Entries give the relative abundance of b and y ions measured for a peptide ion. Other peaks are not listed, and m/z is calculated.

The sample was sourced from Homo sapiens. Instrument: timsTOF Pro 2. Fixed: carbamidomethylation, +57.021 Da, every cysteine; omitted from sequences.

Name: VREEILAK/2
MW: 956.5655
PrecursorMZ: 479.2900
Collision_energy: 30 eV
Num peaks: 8
218.150 10 y2
331.234 48 y3
385.219 12 b3
514.262 44 b4
627.346 48 b5
702.403 16 y6
740.430 100 b6
811.467 27 b7

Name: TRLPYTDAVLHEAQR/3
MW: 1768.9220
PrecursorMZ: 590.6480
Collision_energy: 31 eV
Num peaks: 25
303.178 48 y2
320.662 63 y5++
371.240 69 b3
374.215 54 y3
377.204 61 y6++
424.219 69 b7++
459.738 52 b8++
462.257 62 y8++
468.293 54 b4
503.257 37 y4
565.814 69 b10++
570.294 60 y10++
631.356 64 b5
634.343 35 b11++
640.316 80 y5
698.865 43 b12++
700.352 10 y12++
732.404 42 b6
753.400 100 y6
847.431 79 b7
852.469 30 y7
918.468 44 b8
1017.536 4 b9
1038.533 43 y9
1130.620 31 b10

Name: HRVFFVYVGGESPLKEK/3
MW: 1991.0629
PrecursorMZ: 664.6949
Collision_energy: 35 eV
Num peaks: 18
344.190 73 b5++
393.236 41 b3
393.724 69 b6++
475.256 98 b7++
524.790 100 b8++
540.304 42 b4
553.301 50 b9++
614.387 40 y5
646.333 46 b11++
687.373 32 b5
701.419 37 y6
786.441 81 b6
887.483 24 y8
944.505 65 y9
949.504 71 b7
1043.573 43 y10
1048.573 28 b8
1588.827 22 b14